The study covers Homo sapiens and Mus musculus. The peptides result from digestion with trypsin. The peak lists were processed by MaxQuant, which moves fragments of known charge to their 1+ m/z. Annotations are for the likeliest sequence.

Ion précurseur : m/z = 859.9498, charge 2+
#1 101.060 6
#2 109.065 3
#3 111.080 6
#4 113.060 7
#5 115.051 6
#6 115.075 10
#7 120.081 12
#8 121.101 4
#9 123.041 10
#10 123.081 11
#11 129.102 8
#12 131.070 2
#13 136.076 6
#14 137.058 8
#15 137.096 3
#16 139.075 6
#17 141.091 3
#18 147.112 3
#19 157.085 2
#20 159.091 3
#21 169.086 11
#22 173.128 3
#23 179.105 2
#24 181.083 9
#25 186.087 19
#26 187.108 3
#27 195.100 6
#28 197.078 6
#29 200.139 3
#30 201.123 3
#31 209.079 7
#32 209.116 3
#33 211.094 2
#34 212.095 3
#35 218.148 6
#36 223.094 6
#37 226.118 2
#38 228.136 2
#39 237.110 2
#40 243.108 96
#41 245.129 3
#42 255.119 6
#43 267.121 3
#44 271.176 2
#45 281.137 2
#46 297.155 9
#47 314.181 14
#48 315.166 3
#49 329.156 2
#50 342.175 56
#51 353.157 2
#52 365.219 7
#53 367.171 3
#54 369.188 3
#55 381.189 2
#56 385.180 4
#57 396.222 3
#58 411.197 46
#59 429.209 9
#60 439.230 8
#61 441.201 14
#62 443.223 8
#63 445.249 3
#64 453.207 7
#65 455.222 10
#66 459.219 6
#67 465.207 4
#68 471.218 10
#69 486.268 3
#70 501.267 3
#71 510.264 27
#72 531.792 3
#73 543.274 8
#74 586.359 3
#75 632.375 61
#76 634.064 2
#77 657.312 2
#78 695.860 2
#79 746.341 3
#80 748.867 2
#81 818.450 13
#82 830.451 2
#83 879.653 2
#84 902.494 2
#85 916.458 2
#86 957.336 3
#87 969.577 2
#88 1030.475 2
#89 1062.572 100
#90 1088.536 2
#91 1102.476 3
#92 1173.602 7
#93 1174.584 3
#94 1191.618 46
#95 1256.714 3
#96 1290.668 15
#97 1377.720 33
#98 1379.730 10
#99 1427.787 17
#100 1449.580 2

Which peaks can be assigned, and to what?
y_1 +K at 147.112 | y_2 +A at 218.148 | y_3 +F at 365.219 | y_6 +PGL at 632.375 | y_7 +W at 818.450 | y_9 +PF at 1062.572 | y_9 2+ at 531.792 | y_10 +E at 1191.618 | y_11 +V at 1290.668 | y_12 +S at 1377.720 | b_1 +[Carbamyl]-A at 115.051 | b_2 +A at 186.087 | b_3 +G at 243.108 | b_4 +V at 342.175 | b_5 +S at 429.209 | b_7 +VE at 657.312 | y_1-H2O at 129.102 | y_2-H2O at 200.139 | y_2-NH3 at 201.123 | y_10-H2O at 1173.602 | y_10-NH3 at 1174.584 | b_5-H2O at 411.197 | b_6-H2O at 510.264 | a_4 at 314.181 | VS internal at 187.108 | AGV internal at 228.136 | PF internal at 245.129 | AGVS internal at 315.166 | PGLFA internal at 486.268 | F immonium at 120.081 | W immonium at 159.091

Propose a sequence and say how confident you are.
[Carbamyl]-AAGVSVEPFWPGLFAK
Chance of being right: 90%

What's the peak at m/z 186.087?
It is b_2 at m/z 186.087: the first 2 residues (AA), charge 1+.

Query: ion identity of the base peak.
m/z 1062.572 is due to y_9, that is, the last 9 residues (PFWPGLFAK), charge 1+.